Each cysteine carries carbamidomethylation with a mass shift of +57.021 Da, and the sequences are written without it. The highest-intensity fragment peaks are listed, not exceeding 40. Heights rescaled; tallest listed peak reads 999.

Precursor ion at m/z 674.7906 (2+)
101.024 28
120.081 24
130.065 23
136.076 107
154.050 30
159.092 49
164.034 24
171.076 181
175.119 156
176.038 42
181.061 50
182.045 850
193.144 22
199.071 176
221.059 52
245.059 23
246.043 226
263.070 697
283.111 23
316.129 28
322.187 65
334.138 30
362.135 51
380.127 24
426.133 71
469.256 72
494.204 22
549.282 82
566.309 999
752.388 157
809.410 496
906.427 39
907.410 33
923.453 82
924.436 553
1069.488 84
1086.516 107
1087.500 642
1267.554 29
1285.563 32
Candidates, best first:
  DM[+15.9949]YNGWPFFR [secure]
Formula: C64H81N15O16S; Calculated mass: 1347.5706 Da; Mass error: -3.0 ppm; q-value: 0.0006; Observed mass: 1347.567 Da; Stretches of unproven order: D1-M2
Annotated peaks:
- imm(F), 120.081
- imm(Y), 136.076
- imm(W), 159.092
- y1, 175.119
- b2-CH4SO, 199.071
- b2-H2O, 245.059
- b2, 263.070
- y2, 322.187
- b3-CH4SO, 362.135
- b3, 426.133
- y3, 469.256
- y4-NH3, 549.282
- y4, 566.309
- y5, 752.388
- y6, 809.410
- y7-NH3, 906.427
- y7, 923.453
- y8-NH3, 1069.488
- y8, 1086.516

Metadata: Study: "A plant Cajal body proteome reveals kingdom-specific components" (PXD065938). This sample is of Nicotiana benthamiana origin. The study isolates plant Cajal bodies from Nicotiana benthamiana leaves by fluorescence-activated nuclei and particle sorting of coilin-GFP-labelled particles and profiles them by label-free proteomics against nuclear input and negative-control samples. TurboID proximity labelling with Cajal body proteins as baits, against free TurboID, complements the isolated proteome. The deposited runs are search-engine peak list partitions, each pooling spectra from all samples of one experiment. Sample conditions: material: leaf; extract: streptavidin-enriched biotinylated proteins; treatment: biotin labelling; method: Q Exactive HF, top7; pooled peak list. Proteolysis: trypsin. Peaks come from MaxQuant's processed lists, in which most multiply charged fragments are given as 1+.